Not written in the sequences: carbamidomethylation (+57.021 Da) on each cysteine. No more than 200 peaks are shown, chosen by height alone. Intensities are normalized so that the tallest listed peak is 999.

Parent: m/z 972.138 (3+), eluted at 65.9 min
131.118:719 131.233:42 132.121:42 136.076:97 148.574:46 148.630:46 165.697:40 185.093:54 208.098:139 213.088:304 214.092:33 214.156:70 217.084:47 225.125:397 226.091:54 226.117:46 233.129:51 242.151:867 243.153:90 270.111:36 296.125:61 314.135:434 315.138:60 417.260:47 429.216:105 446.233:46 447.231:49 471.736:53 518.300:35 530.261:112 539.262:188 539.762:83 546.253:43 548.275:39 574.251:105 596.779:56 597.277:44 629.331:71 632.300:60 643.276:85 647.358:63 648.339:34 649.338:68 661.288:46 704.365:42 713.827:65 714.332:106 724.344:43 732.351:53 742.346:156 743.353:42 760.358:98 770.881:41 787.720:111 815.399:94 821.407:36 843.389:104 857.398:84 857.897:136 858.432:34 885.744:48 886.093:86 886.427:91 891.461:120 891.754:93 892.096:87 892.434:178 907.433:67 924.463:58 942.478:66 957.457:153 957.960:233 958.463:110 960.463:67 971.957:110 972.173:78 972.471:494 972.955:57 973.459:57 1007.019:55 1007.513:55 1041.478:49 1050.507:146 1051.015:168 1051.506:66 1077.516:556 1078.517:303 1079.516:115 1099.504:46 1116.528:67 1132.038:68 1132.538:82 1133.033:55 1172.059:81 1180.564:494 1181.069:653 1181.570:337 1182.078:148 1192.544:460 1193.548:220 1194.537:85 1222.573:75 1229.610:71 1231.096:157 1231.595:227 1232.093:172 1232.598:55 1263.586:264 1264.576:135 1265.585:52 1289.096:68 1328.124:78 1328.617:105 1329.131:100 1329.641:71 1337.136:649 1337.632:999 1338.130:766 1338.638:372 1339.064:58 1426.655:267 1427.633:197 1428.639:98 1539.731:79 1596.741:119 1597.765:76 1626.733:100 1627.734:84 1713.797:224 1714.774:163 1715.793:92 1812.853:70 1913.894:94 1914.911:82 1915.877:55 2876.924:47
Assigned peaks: 136.08 immonium Y, 185.09 int(PD-CO), 213.09 int(PD), 214.09 int(PD) isotope, 214.16 a2, 217.08 int(DT), 225.13 b2-NH3, 242.15 b2, 243.15 b2 isotope, 296.13 int(PDT-H2O), 314.14 int(PDT), 315.14 int(PDT) isotope, 417.26 y4, 446.23 y9²⁺, 518.30 y5, 530.26 y11-H2O²⁺, 539.26 y11²⁺, 539.76 y11²⁺ isotope, 548.28 int(PYSVT), 574.25 int(PDTPY), 596.78 y12²⁺, 597.28 y12²⁺ isotope, 632.30 y13²⁺, 649.34 y6, 661.29 int(PDTPYS), 713.83 y14²⁺, 714.33 y14²⁺ isotope, 815.40 b7, 857.40 y17²⁺, 857.90 y17²⁺ isotope, 891.46 y9, 891.75 y26³⁺, 892.10 y26³⁺ isotope, 892.43 y26³⁺ 2nd isotope, 957.46 y19²⁺, 957.96 y19²⁺ isotope, 958.46 y19²⁺ 2nd isotope, 1050.51 y21²⁺, 1051.02 y21²⁺ isotope, 1077.52 y11, 1078.52 y11 isotope, 1079.52 y11 2nd isotope, 1132.04 y22²⁺, 1132.54 y22²⁺ isotope, 1133.03 y22²⁺ 2nd isotope, 1172.06 y23-NH3²⁺, 1180.56 y23²⁺, 1181.07 y23²⁺ isotope, 1181.57 y23²⁺ 2nd isotope, 1182.08 y23²⁺ 3rd isotope, 1192.54 y12, 1193.55 y12 isotope, 1222.57 y24-NH3²⁺, 1231.10 y24²⁺, 1231.60 y24²⁺ isotope, 1232.09 y24²⁺ 2nd isotope, 1232.60 y24²⁺ 3rd isotope, 1263.59 y13, 1328.12 y26-H2O²⁺, 1328.62 y26-H2O²⁺ isotope, 1337.14 y26²⁺, 1337.63 y26²⁺ isotope, 1338.13 y26²⁺ 2nd isotope, 1338.64 y26²⁺ 3rd isotope, 1426.66 y14, 1539.73 y15, 1626.73 y16, 1627.73 y16 isotope, 1713.80 y17, 1812.85 y18, 1913.89 y19, 1914.91 y19 isotope
Best hit: LQPDTPYSVTVSSIYADGEGGQMTGRGK
Chance of being right: 99%
PTMs: none
Elemental formula: C124H196N34O45S
Monoisotopic mass: 2913.3815 Da
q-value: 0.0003
Residues whose order the peaks leave open: L1-Q2, P3-D4, S8-V9, G18-E19, G20-Q22, G25-K28

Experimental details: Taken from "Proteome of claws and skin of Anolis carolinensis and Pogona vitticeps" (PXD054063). The study covers Anolis carolinensis and Pogona vitticeps. The study tests whether genes linked to claws (hair keratin homologs and epidermal differentiation complex genes EDYM1 and EDCCs) are expressed as proteins in lizard claws. Claws or claw-bearing toes and skin of the green anole and bearded dragon were compared by shotgun proteomics. Sample details: material: back skin. Digestion protease: trypsin. Recorded with HCD fragmentation (instrument: Orbitrap Exploris 480).